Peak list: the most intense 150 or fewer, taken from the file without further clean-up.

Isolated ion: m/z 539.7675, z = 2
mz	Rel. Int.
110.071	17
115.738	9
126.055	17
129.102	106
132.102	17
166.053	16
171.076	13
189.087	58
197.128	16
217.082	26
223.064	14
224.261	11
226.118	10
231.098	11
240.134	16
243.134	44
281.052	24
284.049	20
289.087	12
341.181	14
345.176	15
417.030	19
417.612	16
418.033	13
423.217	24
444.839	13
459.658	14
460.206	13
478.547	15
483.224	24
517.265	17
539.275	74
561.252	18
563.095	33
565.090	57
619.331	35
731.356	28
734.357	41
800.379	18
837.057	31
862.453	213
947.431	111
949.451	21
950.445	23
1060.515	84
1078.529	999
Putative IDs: {"SEKDTKEEI": 0.99}
Formula: C44H75N11O20
Mass error: +1.4 ppm
Backbone bonds with an ion: 5 of 8
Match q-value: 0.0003
Observed mass: 1077.520 Da
Stretches of unproven order: S1-E2, K6-E8
Identified fragments: 132.102: y1 | 189.087: a2 | 217.082: b2 | 243.134: y2-H2O | 345.176: b3 | 423.217: y7-NH3²⁺ | 460.206: b4 | 561.252: b5 | 619.331: y5 | 734.357: y6 | 800.379: b7-H2O | 862.453: y7 | 947.431: b8 | 1078.529: p

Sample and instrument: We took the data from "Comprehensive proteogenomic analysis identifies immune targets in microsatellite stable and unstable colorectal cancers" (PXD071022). The sample under study is from Homo sapiens. Experimental condition: material: primary tumor tissue (large intestine); clinical group: colorectal adenocarcinoma; extract: HLA class I peptides (W6/32 immunoprecipitation). No protease was added before measurement. Spectrometer: Orbitrap Ascend.